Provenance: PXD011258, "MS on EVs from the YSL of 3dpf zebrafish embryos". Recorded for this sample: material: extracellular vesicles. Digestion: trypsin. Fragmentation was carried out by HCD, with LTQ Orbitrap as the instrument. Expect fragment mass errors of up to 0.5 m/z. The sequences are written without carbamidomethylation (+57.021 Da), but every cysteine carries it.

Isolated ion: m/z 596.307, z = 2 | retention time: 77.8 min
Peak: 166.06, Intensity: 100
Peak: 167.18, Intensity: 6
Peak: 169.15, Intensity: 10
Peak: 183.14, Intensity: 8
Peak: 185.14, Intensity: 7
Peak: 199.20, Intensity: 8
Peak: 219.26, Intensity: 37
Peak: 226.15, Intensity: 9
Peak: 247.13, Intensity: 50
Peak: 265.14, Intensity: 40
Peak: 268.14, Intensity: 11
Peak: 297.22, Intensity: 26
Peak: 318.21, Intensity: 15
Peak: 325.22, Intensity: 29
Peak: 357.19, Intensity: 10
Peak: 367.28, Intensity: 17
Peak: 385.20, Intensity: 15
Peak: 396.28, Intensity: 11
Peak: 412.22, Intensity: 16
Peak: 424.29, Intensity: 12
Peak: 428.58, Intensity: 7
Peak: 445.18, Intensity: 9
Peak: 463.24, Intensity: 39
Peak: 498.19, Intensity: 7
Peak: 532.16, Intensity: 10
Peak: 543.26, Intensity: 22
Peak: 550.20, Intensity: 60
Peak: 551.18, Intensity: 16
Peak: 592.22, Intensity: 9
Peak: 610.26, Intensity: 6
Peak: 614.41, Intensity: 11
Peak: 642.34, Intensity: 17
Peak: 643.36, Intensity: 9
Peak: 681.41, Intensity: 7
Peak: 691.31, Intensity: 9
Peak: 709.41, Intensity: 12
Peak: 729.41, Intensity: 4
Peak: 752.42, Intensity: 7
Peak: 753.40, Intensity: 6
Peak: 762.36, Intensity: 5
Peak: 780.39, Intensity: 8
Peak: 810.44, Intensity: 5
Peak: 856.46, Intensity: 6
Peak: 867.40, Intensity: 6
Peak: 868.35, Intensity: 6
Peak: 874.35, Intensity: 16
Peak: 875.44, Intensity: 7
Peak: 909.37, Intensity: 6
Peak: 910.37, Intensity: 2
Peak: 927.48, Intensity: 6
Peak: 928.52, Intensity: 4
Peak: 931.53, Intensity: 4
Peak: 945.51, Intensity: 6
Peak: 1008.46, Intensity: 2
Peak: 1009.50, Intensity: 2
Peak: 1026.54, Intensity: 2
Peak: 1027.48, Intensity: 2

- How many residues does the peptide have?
  12 residues long.

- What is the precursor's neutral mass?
  Result 1190.599 Da; calc: (m/z − 1.00728) × 2.

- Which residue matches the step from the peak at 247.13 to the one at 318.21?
  A difference of 71.08 is observed; it matches alanine (A), residue mass 71.04.

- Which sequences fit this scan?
  VFAPAGVSPTVM(ox) (very high)

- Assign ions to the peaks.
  [(166.06, "y1"), (265.14, "y2"), (463.24, "y4"), (550.20, "y5"), (874.35, "y9"), (945.51, "y10"), (247.13, "b2"), (318.21, "b3"), (543.26, "b6"), (642.34, "b7"), (729.41, "b8"), (1026.54, "b11"), (445.18, "y4-H2O"), (532.16, "y5-H2O"), (856.46, "y9-H2O"), (1008.46, "b11-H2O"), (219.26, "a2"), (614.41, "a7"), (551.18, "y5 13C"), (643.36, "b7 13C"), (875.44, "y9 13C"), (1027.48, "b11 13C")]

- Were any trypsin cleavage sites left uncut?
  Missed cleavages: none.